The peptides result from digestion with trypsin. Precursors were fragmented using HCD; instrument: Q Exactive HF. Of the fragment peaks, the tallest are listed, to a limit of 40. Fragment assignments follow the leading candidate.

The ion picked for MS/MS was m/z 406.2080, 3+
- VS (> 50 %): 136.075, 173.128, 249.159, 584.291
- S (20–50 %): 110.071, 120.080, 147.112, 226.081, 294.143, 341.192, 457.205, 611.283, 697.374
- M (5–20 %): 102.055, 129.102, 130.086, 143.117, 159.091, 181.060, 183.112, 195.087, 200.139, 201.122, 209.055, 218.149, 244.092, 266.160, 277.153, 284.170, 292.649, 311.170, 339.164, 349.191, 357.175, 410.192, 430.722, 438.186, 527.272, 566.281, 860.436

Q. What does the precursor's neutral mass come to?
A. 1215.602 Da, found by subtracting 1.00728 from the m/z and multiplying the difference by 3.

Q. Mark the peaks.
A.
mz,ion
147.112,y1
284.170,y2
341.192,y3
527.272,y4
584.291,y5
292.649,y5 2+
697.374,y6
349.191,y6 2+
860.436,y7
430.722,y7 2+
244.092,b2
357.175,b3
129.102,y1-H2O
130.086,y1-NH3
266.160,y2-H2O
226.081,b2-H2O
339.164,b3-H2O
102.055,a1
195.087,int(GH)
249.159,int(IY-CO)
277.153,int(IY)
438.186,int(GWGH)
110.071,immonium H
136.075,immonium Y
159.091,immonium W

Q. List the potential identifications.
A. ENIYIGWGHK [confident]

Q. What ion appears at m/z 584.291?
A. m/z 584.291, ion y5, the last 5 residues (GWGHK), charge 1+.

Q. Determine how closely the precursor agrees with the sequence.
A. By calculation the m/z is 406.2085, which means an error of -1.2 ppm.

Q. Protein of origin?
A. Radial spoke head protein 4 homolog A-like (LOC116306971, A0A6P8J0G5, Actinia tenebrosa), residues 439 to 448.

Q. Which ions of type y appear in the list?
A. y1, y2, y3, y4, y5, y6 and y7.